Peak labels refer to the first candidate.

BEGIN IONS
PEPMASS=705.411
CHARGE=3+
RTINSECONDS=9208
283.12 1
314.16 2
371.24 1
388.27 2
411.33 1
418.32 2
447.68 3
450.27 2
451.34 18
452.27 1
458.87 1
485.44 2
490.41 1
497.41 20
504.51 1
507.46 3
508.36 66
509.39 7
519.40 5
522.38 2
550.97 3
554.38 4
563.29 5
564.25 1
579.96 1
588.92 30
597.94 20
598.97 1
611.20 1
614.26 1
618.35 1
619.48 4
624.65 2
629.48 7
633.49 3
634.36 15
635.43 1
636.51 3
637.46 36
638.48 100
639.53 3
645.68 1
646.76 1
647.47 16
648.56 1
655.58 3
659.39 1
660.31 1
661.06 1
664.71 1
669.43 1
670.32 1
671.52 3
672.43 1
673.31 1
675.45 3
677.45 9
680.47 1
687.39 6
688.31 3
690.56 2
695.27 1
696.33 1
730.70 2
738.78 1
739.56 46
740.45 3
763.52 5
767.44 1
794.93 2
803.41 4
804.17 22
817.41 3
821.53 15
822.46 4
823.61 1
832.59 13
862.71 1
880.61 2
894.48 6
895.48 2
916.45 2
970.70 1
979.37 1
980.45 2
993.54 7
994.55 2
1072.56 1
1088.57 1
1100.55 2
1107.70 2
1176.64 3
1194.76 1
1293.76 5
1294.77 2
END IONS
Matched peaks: 451.34 -> y1; 508.36 -> y2; 637.46 -> y3; 821.53 -> y5; 519.40 -> b2; 763.52 -> b4; 894.48 -> b5; 993.54 -> b6; 497.41 -> b6^2+; 554.38 -> b7^2+; 597.94 -> b8^2+; 1293.76 -> b9; 647.47 -> b9^2+; 739.56 -> b11^2+; 804.17 -> b12^2+; 832.59 -> b13^2+; 619.48 -> y3-H2O; 1176.64 -> b8-H2O; 588.92 -> b8-H2O^2+; 638.48 -> b9-H2O^2+; 794.93 -> b12-H2O^2+; 452.27 -> y1 13C; 509.39 -> y2 13C; 822.46 -> y5 13C; 895.48 -> b5 13C; 994.55 -> b6 13C; 1294.77 -> b9 13C
Ranking:
  [+304.2071]-LTPFMVNSVLAEGK[+304.2071] (prob. 0.99)
Mods: a TMTpro tag on the N-terminus and a TMTpro tag on K14
Theoretical neutral mass: 2113.2102 Da
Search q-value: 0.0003
Precursor neutral mass: 2113.211 Da
Order not shown by the fragments: L1-T2, P3-F4, L10-A11

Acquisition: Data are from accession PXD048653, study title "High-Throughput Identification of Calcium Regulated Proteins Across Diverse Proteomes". The sample is from Homo sapiens. The sample: strain: HEK293T; material: cell lysate, soluble fraction after heating; treatment: thermal gradient 42-62 °C (PISA); fraction: 3. The digesting enzyme was trypsin. Precursors were fragmented using CID; instrument: Orbitrap Eclipse. Low-resolution MS/MS; allow 0.5 m/z on fragment masses.